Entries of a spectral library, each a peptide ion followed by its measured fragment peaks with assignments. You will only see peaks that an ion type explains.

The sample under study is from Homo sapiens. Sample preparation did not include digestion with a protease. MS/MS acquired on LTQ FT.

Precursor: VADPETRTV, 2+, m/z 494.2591
-----
143.12[0.09] "a2"
171.11[0.10] "b2"
286.14[0.10] "b3"
342.13[0.01] "internal DPE"
342.69[0.01] "y6-H2O 2+"
375.23[0.01] "y3"
476.28[0.09] "y4"
587.31[0.01] "y5-H2O"
605.32[0.07] "y5"
702.38[1.00] "y6"
799.39[0.02] "y7-H2O"
817.40[0.39] "y7"
888.44[0.13] "y8"
987.51[0.08] "precursor"
-----
Estimated probability: 99%

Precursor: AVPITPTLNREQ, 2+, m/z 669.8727
-----
143.12[0.04] "a2"
147.08[0.01] "y1"
171.11[0.03] "b2"
183.15[0.17] "internal PI-CO"
211.14[0.10] "internal PI"
215.14[0.02] "internal IT"
268.17[0.03] "b3"
312.19[0.20] "internal PIT"
429.23[0.04] "y7 2+"
470.75[0.02] "y8-H2O 2+"
482.30[0.02] "b5"
546.26[0.02] "y4"
760.39[0.03] "y6"
857.45[0.65] "y7"
958.49[0.57] "y8"
1071.58[0.05] "y9"
1150.62[0.18] "y10-H2O"
1168.62[1.00] "y10"
-----
Estimated probability: 99%